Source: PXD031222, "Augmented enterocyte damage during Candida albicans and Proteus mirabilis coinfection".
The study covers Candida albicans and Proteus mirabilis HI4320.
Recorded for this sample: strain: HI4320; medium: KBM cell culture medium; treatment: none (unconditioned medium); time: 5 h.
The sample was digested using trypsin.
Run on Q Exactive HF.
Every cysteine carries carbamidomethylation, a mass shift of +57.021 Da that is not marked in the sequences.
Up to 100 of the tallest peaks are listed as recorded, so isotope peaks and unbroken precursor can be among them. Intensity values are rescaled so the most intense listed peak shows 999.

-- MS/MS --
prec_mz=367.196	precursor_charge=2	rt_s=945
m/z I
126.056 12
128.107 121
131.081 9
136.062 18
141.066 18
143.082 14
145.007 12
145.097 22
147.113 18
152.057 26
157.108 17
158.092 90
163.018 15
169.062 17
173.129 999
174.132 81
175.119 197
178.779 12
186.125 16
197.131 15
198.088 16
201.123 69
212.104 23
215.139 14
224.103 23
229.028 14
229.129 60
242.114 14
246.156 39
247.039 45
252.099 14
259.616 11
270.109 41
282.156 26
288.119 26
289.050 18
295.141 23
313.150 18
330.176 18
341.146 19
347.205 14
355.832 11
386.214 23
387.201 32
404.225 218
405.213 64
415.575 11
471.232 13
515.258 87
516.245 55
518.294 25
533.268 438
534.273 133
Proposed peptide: SIEGTAR (confidence 99%)
Modifications: none
Chemical formula: C29H52N10O12
Monoisotopic mass: 732.3766 Da
Matched intensity: 78%
Backbone bonds with an ion: 5 of 6
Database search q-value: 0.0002
Protein match: Large ribosomal subunit protein uL11 (rplK, B4EYV3)
Position in protein: 128-134
Neutral mass: 732.377 Da
Order not fixed by the main ion series: S1-I2
Interpreted peaks:
- 157.108: y1-H2O
- 158.092: y1-NH3
- 173.129: a2
- 174.132: a2 isotope
- 175.119: y1
- 201.123: b2
- 229.129: y2-NH3
- 246.156: y2
- 270.109: internal EGT-H2O
- 288.119: internal EGT
- 330.176: y3-NH3
- 347.205: y3
- 386.214: y4-H2O
- 387.201: y4-NH3
- 404.225: y4
- 515.258: y5-H2O
- 516.245: y5-NH3
- 533.268: y5
- 534.273: y5 isotope